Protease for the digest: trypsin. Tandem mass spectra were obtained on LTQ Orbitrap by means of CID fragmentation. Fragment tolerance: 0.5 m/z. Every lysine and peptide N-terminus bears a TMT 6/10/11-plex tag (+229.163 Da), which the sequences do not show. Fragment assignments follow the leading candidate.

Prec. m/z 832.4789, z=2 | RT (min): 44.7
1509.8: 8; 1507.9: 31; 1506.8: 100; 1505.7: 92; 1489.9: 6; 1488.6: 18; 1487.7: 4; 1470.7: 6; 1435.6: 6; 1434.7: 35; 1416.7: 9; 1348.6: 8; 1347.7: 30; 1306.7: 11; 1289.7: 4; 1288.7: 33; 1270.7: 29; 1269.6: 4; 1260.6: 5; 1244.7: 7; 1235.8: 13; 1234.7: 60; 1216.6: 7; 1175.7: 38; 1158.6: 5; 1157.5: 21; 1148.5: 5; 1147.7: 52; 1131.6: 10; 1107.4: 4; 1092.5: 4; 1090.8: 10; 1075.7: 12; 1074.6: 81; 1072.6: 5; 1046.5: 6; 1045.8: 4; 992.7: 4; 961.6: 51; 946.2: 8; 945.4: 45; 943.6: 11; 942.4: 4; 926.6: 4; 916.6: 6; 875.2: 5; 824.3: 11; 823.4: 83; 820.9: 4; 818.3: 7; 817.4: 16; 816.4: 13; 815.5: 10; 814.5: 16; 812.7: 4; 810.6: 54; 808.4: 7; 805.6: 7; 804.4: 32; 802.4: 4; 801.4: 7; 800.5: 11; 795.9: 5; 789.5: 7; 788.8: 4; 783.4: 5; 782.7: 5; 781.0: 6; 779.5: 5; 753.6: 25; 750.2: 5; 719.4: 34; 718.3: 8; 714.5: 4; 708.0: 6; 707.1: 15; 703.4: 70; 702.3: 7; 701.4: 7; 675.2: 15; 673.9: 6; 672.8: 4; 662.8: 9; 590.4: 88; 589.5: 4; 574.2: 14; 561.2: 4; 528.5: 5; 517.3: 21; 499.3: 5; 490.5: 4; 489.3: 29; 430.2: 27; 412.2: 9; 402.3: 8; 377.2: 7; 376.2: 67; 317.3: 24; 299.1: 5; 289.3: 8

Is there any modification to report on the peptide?
The answer is no.

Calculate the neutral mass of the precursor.
With 1.00728 as the proton mass, (m/z − 1.00728) × 2 = 1662.943 Da.

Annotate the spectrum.
y1+ +K 376.2, y3+ +TL 590.4, y4+ +E 719.4, y6+ +EL 961.6, y7+ +E 1090.8, y8+ +G 1147.7, y9+ +S 1234.7, y10+ +L 1347.7, b1+ +S 317.3, b2+ +L 430.2, b3+ +S 517.3, b4+ +G 574.2, b5+ +E 703.4, b7+ +EL 945.4, b8+ +E 1074.6, b9+ +T 1175.7, b10+ +L 1288.7, y4-H2O+ 701.4, y6-H2O+ 943.6, y7-H2O+ 1072.6, y9-H2O+ 1216.6, b2-H2O+ 412.2, b3-H2O+ 499.3, b9-H2O+ 1157.5, b10-H2O+ 1270.7, a1+ 289.3, a2+ 402.3, y2+ or a3+ 489.3, b6-H2O+ or y5-H2O+ 814.5, p-H2O++ 823.4, y1+ isotope 377.2, b7+ isotope 946.2, b8+ isotope 1075.7, b9-H2O+ isotope 1158.6, y9+ isotope 1235.8, b10+ isotope 1289.7, y10+ isotope 1348.6

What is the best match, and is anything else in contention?
SLSGEELETLK, very high, 99%

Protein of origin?
Protein FAM114A2 (FAM114A2, Q9NRY5), residues 270 to 280.

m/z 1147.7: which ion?
m/z 1147.7 corresponds to y8+, i.e. the last 8 residues (GEELETLK), charge 1+.